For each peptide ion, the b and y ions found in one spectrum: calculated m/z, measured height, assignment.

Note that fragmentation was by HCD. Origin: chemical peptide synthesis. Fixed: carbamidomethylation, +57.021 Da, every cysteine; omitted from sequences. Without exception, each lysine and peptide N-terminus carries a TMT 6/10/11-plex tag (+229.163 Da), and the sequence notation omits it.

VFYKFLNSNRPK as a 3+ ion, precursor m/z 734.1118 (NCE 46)
329.239 100 b1
376.276 78 y1
473.328 97 y2
476.307 46 b2
498.818 10 b4^2
529.319 6 y7^2
572.352 8 b5^2
629.430 8 y3
639.370 22 b3
685.915 4 b7^2
743.473 8 y4
781.483 5 y9^2
786.453 9 b9^2
830.505 12 y5
863.014 6 y10^2
936.548 7 y11^2
944.547 19 y6
996.628 9 b4
1057.632 11 y7
1143.697 7 b5
1204.700 14 y8
1872.090 4 y11

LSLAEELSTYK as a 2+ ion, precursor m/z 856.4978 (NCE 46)
343.254 73 b1
376.276 41 y1
430.286 100 b2
539.339 21 y2
543.370 46 b3
614.407 39 b4
640.387 10 y3
727.419 11 y4
743.450 35 b5
840.503 4 y5
872.493 26 b6
969.545 1 y6
985.577 4 b7
1072.609 2 b8
1169.625 1 y8

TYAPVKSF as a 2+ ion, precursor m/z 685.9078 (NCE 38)
331.218 71 b1
403.752 3 y5^2
494.281 71 b2
559.852 28 b6^2
565.318 98 b3
603.368 17 b7^2
610.376 38 y3
662.371 7 b4
709.445 8 y4
761.440 15 b5
806.497 100 y5
877.534 29 y6
1040.598 25 y7

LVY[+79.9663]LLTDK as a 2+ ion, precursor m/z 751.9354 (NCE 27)
343.254 50 b1
376.276 100 y1
442.323 23 b2
491.303 13 y2
580.812 2 y7^2
592.350 17 y3
685.352 11 b3
705.434 13 y4
798.436 10 b4
818.518 9 y5
911.520 10 b5
1012.568 2 b6
1061.548 10 y6
1127.595 33 b7
1160.617 16 y7

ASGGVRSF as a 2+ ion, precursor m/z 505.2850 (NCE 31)
166.086 25 y1
253.118 49 y2
301.207 23 b1
379.230 100 b6^2
388.239 38 b2
422.746 36 b7^2
445.261 10 b3
502.282 75 b4
565.309 7 y5
601.351 76 b5
622.331 18 y6
709.363 65 y7

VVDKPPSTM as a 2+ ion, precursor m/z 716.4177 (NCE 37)
329.239 43 b1
428.307 21 b2
435.191 8 y4
450.800 29 b4^2
499.326 17 b5^2
532.244 100 y5
543.334 92 b3
591.368 21 b7^2
641.892 10 b8^2
889.501 51 y6
900.592 12 b4
1004.528 24 y7
1103.597 31 y8

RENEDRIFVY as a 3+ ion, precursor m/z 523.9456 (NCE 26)
182.081 100 y1
258.161 12 b2^2
281.150 21 y2
315.182 10 b3^2
379.703 24 b4^2
437.217 64 b5^2
515.267 36 b6^2
645.344 45 b8^2
694.878 83 b9^2
697.403 45 y5
812.430 24 y6
1055.516 19 y8

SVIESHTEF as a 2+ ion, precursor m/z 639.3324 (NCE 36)
166.086 3 y1
317.202 9 b1
416.271 27 b2
441.748 21 b6^2
492.272 21 b7^2
529.355 30 b3
533.235 3 y4
556.793 10 b8^2
620.267 2 y5
658.397 79 b4
745.429 100 b5
882.488 3 b6

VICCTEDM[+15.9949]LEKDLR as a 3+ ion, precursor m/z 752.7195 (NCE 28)
175.119 8 y1
288.203 100 y2
329.239 10 b1
380.748 5 y4^2
403.230 1 y3
442.323 5 b2
501.811 1 y6^2
575.329 19 y7^2
602.353 2 b3
632.842 4 y8^2
762.384 2 b4
863.432 1 b5
907.918 2 y12^2
964.460 3 y13^2
984.978 26 b12^2
992.474 2 b6
1041.520 2 b13^2
1107.501 6 b7

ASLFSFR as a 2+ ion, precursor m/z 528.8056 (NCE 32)
175.119 99 y1
301.207 30 b1
322.187 8 y2
388.239 22 b2
409.219 5 y3
501.323 57 b3
556.288 9 y4
648.392 78 b4
669.372 10 y5
735.424 100 b5
756.404 38 y6
882.492 30 b6

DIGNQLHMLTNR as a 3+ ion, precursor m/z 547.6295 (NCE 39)
175.119 23 y1
289.162 5 y2
345.197 20 b1
386.200 30 y6^2
390.210 19 y3
442.742 1 y7^2
458.281 39 b2
503.294 54 y4
504.277 29 b7^2
515.303 46 b3
569.797 5 b8^2
592.304 2 y10^2
626.339 3 b9^2
629.346 65 b4
634.334 100 y5
648.846 2 y11^2
733.885 1 b11^2
757.404 78 b5
771.393 73 y6
870.488 35 b6
884.477 11 y7
1183.600 2 y10